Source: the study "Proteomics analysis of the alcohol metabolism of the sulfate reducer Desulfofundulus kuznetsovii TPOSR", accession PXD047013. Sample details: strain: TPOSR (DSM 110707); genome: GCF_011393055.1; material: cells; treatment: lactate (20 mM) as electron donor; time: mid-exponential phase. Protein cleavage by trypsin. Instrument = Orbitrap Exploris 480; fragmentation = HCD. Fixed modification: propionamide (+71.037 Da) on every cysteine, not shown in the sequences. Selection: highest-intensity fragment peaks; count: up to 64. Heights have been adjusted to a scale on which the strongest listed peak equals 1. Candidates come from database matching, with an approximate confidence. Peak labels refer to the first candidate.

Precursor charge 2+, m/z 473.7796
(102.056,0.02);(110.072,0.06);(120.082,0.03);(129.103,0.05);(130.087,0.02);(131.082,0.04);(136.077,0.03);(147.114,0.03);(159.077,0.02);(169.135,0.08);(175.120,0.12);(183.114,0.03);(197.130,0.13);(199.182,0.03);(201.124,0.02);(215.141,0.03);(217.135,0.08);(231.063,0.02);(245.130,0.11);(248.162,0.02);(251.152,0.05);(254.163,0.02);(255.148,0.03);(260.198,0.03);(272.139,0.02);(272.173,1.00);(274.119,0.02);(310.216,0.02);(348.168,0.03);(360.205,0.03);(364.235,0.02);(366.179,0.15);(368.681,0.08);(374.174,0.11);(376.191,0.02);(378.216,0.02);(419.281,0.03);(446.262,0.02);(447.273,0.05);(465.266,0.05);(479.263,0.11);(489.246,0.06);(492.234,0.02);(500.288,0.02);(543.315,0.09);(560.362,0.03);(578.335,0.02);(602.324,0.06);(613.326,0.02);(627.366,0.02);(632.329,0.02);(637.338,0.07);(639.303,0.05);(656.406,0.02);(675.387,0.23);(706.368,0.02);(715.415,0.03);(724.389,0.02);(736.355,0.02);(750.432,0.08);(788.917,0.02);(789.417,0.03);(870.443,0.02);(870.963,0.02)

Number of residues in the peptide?
Residues: 8.

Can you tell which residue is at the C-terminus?
Arginine, i.e. R.

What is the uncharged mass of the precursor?
Applying (m/z − 1.00728) × 2 yields 945.545 Da.

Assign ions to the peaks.
- y1 +R, 175.120
- y2 +P, 272.173
- y4 +LD, 500.288
- y5 +H, 637.338
- y6 +I, 750.432
- b2 +PV, 197.130
- b3 +I, 310.216
- b4 +H, 447.273
- b5 +L, 560.362
- b6 +D, 675.387
- y2-H2O, 254.163
- y2-NH3, 255.148
- a2, 169.135
- a4, 419.281
- prec-NH3 2+, 465.266
- int(IH), 251.152
- int(IHL), 364.235
- int(HLD), 366.179
- int(IHLD), 479.263
- H immonium, 110.072

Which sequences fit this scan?
PVIHLDPR [0.99]

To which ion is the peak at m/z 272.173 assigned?
That peak, m/z 272.173, is y2: the last 2 residues (PR), charge 1+.

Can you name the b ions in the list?
b2, b3, b4, b5 and b6.

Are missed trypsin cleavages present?
No missed sites.